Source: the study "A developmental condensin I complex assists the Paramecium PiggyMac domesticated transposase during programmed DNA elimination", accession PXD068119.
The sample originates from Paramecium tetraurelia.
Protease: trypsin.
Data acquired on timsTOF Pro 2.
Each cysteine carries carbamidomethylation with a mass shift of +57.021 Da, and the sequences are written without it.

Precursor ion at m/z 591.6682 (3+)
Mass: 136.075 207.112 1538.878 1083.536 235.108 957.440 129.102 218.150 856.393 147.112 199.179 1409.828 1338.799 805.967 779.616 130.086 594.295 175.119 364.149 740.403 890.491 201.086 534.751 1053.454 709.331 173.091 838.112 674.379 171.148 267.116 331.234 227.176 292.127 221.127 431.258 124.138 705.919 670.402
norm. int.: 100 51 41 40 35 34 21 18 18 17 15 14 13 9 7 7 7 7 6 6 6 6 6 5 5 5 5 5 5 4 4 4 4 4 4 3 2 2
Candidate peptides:
1. YAEAATALRPEGIVLAK, probable
Molecular formula: C80H133N21O24
Precursor mass error: -0.3 ppm
Intensity explained: 62%
Backbone bonds with an ion: 6 of 16
Precursor neutral mass: 1771.983 Da
What each peak is: 147.112 = y1, 218.150 = y2, 331.234 = y3, 1338.799 = y13, 1409.828 = y14, 1538.878 = y15, 235.108 = b2, 364.149 = b3, 129.102 = y1-18, 130.086 = y1-17, 207.112 = a2, 173.091 = int(AT), 201.086 = int(AE), 136.075 = imm. Y